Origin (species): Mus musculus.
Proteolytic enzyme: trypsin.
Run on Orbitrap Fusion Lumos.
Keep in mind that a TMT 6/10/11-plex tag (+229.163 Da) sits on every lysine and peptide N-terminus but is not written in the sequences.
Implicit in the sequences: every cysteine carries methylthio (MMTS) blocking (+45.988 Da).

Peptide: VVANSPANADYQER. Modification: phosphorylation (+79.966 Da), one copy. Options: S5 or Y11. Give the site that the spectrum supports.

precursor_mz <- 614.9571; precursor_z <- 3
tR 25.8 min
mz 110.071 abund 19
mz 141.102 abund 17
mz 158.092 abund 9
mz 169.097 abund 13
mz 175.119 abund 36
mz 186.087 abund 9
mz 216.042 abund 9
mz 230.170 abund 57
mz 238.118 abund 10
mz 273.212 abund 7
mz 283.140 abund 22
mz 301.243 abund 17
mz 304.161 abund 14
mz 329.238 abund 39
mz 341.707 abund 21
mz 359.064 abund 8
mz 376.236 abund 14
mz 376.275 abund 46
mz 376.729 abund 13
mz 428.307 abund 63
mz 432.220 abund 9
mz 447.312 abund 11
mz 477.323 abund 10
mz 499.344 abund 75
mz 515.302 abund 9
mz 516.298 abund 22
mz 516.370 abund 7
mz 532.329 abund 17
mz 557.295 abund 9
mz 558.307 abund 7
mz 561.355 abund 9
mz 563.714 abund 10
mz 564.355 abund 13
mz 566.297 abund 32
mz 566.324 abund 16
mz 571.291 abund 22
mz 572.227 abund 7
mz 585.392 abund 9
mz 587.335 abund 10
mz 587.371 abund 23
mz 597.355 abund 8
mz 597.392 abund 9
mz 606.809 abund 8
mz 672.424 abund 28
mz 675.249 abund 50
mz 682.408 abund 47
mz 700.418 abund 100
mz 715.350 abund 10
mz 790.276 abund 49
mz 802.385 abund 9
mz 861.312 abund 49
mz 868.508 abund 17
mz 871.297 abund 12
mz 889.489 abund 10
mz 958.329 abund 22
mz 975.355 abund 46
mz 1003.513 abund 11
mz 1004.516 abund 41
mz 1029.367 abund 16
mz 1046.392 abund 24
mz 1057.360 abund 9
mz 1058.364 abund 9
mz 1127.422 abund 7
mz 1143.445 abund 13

Y11 fits y4 at 675.249, b5 at 700.418 and y5 at 790.276; the alternative, S5, fails to. Y11 is the site: VVANSPANADY(ph)QER.

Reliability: 99%
Labelled peaks:
700.418: b5
499.344: b3
428.307: b2
230.170: intact tag
675.249: y4
790.276: y5
861.312: y6
682.408: b5-H2O
975.355: y7
329.238: b1
175.119: y1
672.424: a5
1046.392: y8
958.329: y7-NH3
283.140: PAN internal
301.243: a1
868.508: b7
141.102: PA-CO internal
1029.367: y8-NH3
304.161: y2
1143.445: y9
169.097: PA internal
563.714: y9-NH3++
158.092: y1-NH3
432.220: y3
216.042: imm Y(ph)
186.087: AN internal
359.064: DY(ph) internal
572.227: y9++